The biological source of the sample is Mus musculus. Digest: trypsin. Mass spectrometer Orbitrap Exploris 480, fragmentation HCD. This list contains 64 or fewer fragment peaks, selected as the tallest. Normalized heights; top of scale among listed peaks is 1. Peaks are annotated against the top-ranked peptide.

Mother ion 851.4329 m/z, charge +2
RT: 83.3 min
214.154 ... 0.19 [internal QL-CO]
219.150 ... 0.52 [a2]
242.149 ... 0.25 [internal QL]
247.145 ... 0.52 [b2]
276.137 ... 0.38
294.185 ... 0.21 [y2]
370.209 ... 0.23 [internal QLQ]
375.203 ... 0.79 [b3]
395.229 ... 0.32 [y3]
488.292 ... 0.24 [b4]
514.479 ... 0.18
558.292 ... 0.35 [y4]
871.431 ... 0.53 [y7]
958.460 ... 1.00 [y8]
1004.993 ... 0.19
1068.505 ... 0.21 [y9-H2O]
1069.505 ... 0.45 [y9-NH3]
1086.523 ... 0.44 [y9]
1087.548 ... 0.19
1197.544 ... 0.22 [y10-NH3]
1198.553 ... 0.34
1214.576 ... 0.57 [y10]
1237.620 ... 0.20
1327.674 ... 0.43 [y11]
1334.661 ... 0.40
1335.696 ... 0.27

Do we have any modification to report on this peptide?
No, none.

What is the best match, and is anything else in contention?
VFQLQQSGQQYTFK
Estimated confidence: 99%

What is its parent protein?
FYVE, RhoGEF and PH domain-containing protein 2 (Fgd2, Q8BY35), residues 609 to 622.

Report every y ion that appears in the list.
y2, y3, y4, y7, y8, y9, y10 and y11.

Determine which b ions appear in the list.
b2, b3 and b4.

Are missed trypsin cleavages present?
None present.